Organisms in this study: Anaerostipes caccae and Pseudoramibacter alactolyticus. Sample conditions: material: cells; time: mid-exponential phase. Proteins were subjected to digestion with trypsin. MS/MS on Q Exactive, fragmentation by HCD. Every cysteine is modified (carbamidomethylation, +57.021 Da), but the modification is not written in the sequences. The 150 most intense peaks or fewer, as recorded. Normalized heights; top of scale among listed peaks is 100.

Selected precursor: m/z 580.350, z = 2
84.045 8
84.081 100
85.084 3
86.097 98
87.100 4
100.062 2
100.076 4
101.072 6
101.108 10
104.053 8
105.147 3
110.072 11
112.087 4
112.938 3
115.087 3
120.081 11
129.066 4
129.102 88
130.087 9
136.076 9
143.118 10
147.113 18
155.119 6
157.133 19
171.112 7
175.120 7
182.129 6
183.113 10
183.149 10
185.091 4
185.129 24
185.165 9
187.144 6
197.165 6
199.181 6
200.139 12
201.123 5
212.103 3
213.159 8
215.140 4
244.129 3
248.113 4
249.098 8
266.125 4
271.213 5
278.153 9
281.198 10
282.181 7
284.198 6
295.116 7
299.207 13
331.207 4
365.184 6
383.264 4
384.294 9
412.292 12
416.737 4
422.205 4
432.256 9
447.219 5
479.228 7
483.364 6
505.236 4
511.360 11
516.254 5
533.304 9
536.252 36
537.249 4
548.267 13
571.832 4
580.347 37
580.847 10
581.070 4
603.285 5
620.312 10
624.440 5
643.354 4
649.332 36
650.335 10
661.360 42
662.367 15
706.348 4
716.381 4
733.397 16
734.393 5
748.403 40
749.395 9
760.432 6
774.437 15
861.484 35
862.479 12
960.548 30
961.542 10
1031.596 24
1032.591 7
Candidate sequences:
1. KAVLVLGGGSMK (0.99)
Matched intensity: 67% | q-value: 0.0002 | Residues whose order the peaks leave open: none
Explained peaks:
* 147.113 = y1
* 278.153 = y2
* 365.184 = y3
* 422.205 = y4
* 479.228 = y5
* 536.252 = y6
* 649.332 = y7
* 748.403 = y8
* 861.484 = y9
* 960.548 = y10
* 1031.596 = y11
* 200.139 = b2
* 299.207 = b3
* 412.292 = b4
* 511.360 = b5
* 624.440 = b6
* 129.102 = y1-18
* 130.087 = y1-17
* 182.129 = b2-18
* 183.113 = b2-17
* 281.198 = b3-18
* 282.181 = b3-17
* 101.108 = a1
* 271.213 = a3
* 384.294 = a4
* 483.364 = a5
* 571.832 = p-17^2+
* 580.347 = p^2+
* 143.118 = internal-AV-28
* 171.112 = internal-AV
* 185.165 = internal-VL-28
* 213.159 = internal-VL
* 284.198 = internal-AVL
* 383.264 = internal-AVLV
* 84.081 = immonium K-17
* 86.097 = immonium L/I
* 104.053 = immonium M
* 85.084 = immonium K-17 13C
* 87.100 = immonium L/I 13C
* 580.847 = p^2+ 13C
* 650.335 = y7 13C
* 862.479 = y9 13C
* 1032.591 = y11 13C